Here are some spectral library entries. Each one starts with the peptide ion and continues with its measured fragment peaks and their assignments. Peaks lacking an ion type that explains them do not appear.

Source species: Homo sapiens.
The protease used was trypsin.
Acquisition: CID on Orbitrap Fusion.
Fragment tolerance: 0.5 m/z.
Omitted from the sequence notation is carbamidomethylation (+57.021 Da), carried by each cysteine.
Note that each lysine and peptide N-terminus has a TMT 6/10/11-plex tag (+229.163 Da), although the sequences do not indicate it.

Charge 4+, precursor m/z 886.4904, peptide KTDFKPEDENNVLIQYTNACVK
820.8/100 <b15³⁺>
970.6/94 <b19³⁺>
740.3/57 <b13³⁺>
778.1/53 <b14³⁺>
1057.0/43 <b21³⁺>
946.9/38 <b10²⁺ or b18³⁺>
1110.1/31 <b13²⁺>
702.7/25 <b12³⁺ or b6²⁺>
635.3/25 <y3>
1023.9/24 <b20³⁺>
376.3/14 <y1>
921.3/13 <y6>
706.4/12 <y4>
475.4/12 <y2>
1053.2/11 <b12²⁺>
825.2/9 <b8²⁺>
865.3/9 <y18³⁺>
636.4/9 <y3 M+1>
922.3/9 <y6 M+1>
1312.0/7 <b16²⁺>
1212.5/6 <y8>
1213.4/5 <y8 M+1>
707.4/4 <y4 M+1>
476.4/3 <y2 M+1>
Probability correct: 99%